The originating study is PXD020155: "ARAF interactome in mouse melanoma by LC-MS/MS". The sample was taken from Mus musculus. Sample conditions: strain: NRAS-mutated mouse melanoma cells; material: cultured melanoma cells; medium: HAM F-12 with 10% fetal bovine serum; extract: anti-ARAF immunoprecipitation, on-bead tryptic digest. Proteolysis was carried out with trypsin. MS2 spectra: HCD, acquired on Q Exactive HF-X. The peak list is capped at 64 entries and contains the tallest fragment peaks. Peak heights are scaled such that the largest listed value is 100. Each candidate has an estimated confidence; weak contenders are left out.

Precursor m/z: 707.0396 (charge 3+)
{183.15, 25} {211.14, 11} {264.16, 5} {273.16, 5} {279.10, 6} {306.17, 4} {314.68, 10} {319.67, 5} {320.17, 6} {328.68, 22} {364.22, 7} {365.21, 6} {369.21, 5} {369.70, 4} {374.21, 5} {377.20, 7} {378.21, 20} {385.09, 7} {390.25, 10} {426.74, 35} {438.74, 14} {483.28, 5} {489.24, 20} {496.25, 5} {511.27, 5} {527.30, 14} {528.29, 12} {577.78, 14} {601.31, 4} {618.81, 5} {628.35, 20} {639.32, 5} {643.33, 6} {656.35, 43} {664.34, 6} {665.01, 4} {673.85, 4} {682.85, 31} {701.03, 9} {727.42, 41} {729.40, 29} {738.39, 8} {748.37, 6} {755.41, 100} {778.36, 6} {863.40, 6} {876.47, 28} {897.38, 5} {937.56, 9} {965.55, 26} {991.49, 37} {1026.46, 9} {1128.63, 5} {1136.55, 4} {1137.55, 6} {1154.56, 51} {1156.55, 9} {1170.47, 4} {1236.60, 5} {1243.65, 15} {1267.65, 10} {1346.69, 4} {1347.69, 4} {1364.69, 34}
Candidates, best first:
1) QGRSVQVPIYDFTTHSRK (99%)
Elemental formula: C93H147N29O28
Error: -0.0 ppm
Intensity explained: 87%
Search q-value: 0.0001
Taxon: Mus musculus
Assigned peaks:
* 183.15 = int. PI-CO
* 211.14 = int. PI
* 264.16 = y4^2+
* 279.10 = int. YD
* 306.17 = y5-NH3^2+
* 314.68 = y5^2+
* 319.67 = b6-H2O^2+
* 320.17 = b6-NH3^2+
* 328.68 = b6^2+
* 365.21 = y6^2+
* 369.21 = b7-H2O^2+
* 369.70 = b7-NH3^2+
* 374.21 = int. PIY
* 378.21 = b7^2+
* 390.25 = y3
* 426.74 = b8^2+
* 438.74 = y7^2+
* 483.28 = b9^2+
* 489.24 = int. PIYD
* 496.25 = y8^2+
* 511.27 = b5-NH3
* 527.30 = y4
* 528.29 = b5
* 577.78 = y9^2+
* 628.35 = y5
* 639.32 = b6-NH3
* 656.35 = b6
* 673.85 = y11-H2O^2+
* 682.85 = y11^2+
* 701.03 = prec-H2O^3+
* 727.42 = a7
* 729.40 = y6
* 738.39 = b7-NH3
* 755.41 = b7
* 876.47 = y7
* 937.56 = a9
* 965.55 = b9
* 991.49 = y8
* 1136.55 = y9-H2O
* 1154.56 = y9
* 1243.65 = b11
* 1267.65 = y10
* 1346.69 = y11-H2O
* 1347.69 = y11-H2O isotope
* 1364.69 = y11